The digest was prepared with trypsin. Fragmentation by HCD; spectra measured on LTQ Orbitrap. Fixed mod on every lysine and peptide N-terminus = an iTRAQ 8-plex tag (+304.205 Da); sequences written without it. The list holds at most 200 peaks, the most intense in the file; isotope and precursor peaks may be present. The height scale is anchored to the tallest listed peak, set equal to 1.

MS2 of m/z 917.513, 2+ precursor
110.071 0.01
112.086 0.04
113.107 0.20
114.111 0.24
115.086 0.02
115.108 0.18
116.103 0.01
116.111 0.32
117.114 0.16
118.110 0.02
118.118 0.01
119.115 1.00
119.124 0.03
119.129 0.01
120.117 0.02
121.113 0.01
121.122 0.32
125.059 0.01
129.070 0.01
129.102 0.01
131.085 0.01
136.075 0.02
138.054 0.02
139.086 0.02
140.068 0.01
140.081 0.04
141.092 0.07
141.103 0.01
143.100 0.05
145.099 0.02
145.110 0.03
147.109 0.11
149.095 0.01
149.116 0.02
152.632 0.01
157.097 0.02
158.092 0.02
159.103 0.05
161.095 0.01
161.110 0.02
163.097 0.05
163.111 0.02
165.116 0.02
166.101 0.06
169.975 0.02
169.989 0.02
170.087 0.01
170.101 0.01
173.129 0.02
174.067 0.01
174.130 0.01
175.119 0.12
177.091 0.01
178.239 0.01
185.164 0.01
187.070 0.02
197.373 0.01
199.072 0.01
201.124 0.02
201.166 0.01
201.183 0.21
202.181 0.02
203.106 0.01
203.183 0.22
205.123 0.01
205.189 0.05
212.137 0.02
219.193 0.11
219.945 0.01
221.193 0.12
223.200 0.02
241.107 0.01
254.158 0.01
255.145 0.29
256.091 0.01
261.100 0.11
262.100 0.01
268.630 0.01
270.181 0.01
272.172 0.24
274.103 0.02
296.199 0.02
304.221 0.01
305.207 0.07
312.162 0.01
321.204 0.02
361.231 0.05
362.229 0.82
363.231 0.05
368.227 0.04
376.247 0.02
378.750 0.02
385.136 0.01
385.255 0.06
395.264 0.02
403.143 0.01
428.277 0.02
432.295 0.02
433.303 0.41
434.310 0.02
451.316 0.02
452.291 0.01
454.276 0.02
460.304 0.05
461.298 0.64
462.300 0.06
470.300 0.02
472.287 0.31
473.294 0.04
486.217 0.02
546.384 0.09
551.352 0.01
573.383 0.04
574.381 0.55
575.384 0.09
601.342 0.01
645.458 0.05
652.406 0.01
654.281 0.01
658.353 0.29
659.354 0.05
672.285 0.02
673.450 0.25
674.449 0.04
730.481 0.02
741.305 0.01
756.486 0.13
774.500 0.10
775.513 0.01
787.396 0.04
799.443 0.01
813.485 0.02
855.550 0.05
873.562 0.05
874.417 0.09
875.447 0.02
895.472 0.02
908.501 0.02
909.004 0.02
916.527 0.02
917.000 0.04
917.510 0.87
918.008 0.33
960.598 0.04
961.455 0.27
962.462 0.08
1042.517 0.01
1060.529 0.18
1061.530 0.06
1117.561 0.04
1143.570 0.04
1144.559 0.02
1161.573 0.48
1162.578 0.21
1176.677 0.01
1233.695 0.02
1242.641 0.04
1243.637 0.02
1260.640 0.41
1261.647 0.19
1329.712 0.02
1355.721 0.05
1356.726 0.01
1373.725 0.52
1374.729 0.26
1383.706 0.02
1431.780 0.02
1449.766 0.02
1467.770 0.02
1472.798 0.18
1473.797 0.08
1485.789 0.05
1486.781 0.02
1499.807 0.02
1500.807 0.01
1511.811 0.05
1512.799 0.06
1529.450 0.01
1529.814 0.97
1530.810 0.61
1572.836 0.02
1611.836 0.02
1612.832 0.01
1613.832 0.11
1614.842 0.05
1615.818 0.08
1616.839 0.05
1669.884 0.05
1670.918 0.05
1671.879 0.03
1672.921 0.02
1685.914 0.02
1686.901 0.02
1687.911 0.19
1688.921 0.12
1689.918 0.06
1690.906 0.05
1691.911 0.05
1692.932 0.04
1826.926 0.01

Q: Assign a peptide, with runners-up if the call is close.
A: {"LRVTVSSEGESLPR": "99%"}

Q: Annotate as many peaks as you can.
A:
119.115  tag reporter
1161.573  y11
1260.640  y12
116.111  tag reporter
121.122  tag reporter
472.287  y4
658.353  y6
255.145  y2-NH3
961.455  y9
272.172  y2
114.111  tag reporter
1162.578  y11 13C
113.107  tag reporter
1261.647  y12 13C
115.108  tag reporter
1060.529  y10
117.114  tag reporter
175.119  y1
774.500  b4
874.417  y8
962.462  y9 13C
1061.530  y10 13C
385.255  y3
659.354  y6 13C
645.458  a3
1242.641  y12-H2O
1143.570  y11-H2O
960.598  b6
112.086  immonium R-NH3
787.396  y7
368.227  y3-NH3
473.294  y4 13C
1449.766  b11
1233.695  b9
908.501  p-H2O^2
1431.780  b11-H2O
1144.559  y11-NH3
909.004  p-H2O^2 13C
158.092  y1-NH3
274.103  SEG internal
454.276  y4-H2O
1243.637  y12-H2O 13C
120.117  tag reporter
118.110  tag reporter
116.103  tag reporter
121.113  tag reporter
1176.677  b8
254.158  y2-H2O
1042.517  y10-H2O
256.091  SEG-H2O internal
403.143  SEGE internal
118.118  tag reporter

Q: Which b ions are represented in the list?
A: b4, b6, b8, b9 and b11.

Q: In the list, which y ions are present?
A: y1, y2, y3, y4, y6, y7, y8, y9, y10, y11 and y12.

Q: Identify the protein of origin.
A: Ig-like domain-containing protein (G5E5T5), residues 47 to 60.

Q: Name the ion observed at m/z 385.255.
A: At m/z 385.255: y3, corresponding to the last 3 residues (LPR), charge 1+.